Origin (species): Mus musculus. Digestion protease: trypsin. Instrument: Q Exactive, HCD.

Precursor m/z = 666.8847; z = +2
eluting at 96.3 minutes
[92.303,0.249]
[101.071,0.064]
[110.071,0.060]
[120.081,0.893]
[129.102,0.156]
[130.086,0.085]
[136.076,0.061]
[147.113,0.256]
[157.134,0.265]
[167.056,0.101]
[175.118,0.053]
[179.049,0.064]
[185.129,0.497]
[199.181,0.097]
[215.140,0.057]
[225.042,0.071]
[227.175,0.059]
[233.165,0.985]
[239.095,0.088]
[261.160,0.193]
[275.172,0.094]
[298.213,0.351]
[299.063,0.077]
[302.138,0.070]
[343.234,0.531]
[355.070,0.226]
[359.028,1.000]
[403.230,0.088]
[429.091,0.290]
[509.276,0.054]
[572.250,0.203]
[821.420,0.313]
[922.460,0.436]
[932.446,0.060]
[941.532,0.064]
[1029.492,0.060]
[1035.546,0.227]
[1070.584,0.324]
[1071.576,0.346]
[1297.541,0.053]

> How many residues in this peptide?
13 amino acid residues.

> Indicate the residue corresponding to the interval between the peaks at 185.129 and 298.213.
The difference is 113.084, which corresponds to leucine or isoleucine (L/I), residue mass 113.084.

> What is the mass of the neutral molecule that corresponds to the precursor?
Subtract 1.00728 from the m/z and multiply the result by 2: 1331.755 Da.

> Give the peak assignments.
101.071 -> Imm-Q; 120.081 -> Imm-F; 129.102 -> y1-H2O; 130.086 -> y1-NH3; 147.113 -> y1; 157.134 -> a2; 185.129 -> b2; 275.172 -> y3; 298.213 -> b3; 403.230 -> y4; 509.276 -> y10-H2O²⁺; 821.420 -> y8; 922.460 -> y9; 1035.546 -> y10

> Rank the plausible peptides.
* ALLLTGDFVQAGK (confidence 90%)